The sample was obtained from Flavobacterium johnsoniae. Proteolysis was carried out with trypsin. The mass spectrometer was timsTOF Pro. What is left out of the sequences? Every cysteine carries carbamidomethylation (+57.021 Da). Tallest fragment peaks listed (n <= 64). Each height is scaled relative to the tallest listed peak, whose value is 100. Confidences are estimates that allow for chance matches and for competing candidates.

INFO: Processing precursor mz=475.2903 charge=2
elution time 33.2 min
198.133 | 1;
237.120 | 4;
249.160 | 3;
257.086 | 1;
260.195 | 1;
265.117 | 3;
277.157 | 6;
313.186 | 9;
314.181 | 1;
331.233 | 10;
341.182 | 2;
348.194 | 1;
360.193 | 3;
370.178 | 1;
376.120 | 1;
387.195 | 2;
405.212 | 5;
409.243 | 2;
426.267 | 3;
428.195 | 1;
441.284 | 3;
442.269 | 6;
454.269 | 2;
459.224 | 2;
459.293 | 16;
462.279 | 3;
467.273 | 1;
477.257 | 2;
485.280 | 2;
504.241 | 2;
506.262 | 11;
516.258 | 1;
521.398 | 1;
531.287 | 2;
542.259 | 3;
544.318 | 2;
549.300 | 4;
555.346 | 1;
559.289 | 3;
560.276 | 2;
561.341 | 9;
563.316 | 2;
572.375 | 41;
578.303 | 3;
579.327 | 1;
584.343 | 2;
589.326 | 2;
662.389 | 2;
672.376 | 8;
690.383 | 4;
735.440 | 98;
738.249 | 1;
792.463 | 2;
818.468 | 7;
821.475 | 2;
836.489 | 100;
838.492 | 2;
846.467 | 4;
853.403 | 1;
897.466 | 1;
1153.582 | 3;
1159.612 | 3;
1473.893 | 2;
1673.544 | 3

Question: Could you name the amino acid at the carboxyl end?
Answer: K, that is, lysine.

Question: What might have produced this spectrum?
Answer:
1) ITYLQALK 0.99

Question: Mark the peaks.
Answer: y2 +LK = 260.195; y3 +A = 331.233; y4 +Q = 459.293; y5 +L = 572.375; y6 +Y = 735.440; y7 +T = 836.489; b6 = 690.383; y4-H2O = 441.284; y4-NH3 = 442.269; y5-NH3 = 555.346; y7-H2O = 818.468; b3-H2O = 360.193; b6-H2O = 672.376; a6 = 662.389; YL-CO internal = 249.160; TY internal = 265.117; YL internal = 277.157; LQA internal = 313.186; YLQ internal = 405.212; TYLQ internal = 506.262

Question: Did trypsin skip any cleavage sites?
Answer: The peptide contains none.